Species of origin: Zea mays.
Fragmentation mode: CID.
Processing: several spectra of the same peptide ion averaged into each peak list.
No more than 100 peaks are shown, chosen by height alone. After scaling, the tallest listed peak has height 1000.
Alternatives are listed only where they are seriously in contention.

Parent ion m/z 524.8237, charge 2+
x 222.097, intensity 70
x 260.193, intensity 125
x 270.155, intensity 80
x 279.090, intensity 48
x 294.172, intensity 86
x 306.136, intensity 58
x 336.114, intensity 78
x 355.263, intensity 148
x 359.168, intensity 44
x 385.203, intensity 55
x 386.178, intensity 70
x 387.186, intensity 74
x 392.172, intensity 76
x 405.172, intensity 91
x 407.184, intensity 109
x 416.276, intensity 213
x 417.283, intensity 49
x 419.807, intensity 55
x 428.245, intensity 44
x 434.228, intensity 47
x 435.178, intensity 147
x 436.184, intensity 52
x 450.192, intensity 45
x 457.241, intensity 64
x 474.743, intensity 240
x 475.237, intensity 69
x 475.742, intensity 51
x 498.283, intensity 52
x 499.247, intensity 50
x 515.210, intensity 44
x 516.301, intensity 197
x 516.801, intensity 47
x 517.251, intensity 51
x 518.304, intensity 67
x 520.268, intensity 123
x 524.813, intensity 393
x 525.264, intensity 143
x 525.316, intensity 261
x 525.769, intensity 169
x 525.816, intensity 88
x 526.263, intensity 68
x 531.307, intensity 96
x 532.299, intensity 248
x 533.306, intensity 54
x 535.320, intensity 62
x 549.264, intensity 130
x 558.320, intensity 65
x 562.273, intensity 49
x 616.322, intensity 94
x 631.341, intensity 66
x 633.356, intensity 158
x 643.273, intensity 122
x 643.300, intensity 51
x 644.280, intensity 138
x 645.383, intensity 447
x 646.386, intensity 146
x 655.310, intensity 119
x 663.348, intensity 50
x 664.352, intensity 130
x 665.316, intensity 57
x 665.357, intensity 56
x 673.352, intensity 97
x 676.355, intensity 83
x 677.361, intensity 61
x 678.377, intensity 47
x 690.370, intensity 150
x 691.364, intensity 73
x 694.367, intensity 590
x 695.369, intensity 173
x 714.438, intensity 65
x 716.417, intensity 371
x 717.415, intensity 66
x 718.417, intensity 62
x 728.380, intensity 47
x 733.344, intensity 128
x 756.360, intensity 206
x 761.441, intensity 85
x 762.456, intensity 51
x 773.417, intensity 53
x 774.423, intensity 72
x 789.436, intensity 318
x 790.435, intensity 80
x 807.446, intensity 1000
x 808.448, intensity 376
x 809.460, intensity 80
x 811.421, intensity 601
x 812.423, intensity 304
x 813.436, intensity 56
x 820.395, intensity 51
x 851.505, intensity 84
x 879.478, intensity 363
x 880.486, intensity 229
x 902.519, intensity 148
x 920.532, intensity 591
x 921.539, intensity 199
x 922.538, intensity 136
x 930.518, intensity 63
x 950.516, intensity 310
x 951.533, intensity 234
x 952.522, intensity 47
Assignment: KLLYDGVIK (almost certain, 99%)
Modifications: none | Monoisotopic mass: 1047.6328 Da | Explained intensity: 46% | Backbone bonds with an ion: 8 of 8
Annotated peaks: 260.193 [y2]; 416.276 [y4]; 531.307 [y5]; 694.367 [y6]; 807.446 [y7]; 920.532 [y8]; 355.263 [b3]; 633.356 [b5]; 690.370 [b6]; 789.436 [b7]; 902.519 [b8]; 676.355 [y6-H2O]; 616.322 [b5-NH3]; 673.352 [b6-NH3]; 761.441 [a7]; 516.301 [precursor-NH3++]; 524.813 [precursor++]; 336.114 [internal YDG]; 385.203 [internal DGVI]; 392.172 [internal LYD]; 435.178 [internal YDGV]; 417.283 [y4 isotope]; 436.184 [internal YDGV isotope]; 516.801 [precursor-NH3++ isotope]; 525.316 [precursor++ isotope]; 525.816 [precursor++ 2nd isotope]; 677.361 [y6-H2O isotope]; 691.364 [b6 isotope]; 695.369 [y6 isotope]; 762.456 [a7 isotope]; 790.435 [b7 isotope]; 808.448 [y7 isotope]; 809.460 [y7 2nd isotope]; 921.539 [y8 isotope]; 922.538 [y8 2nd isotope]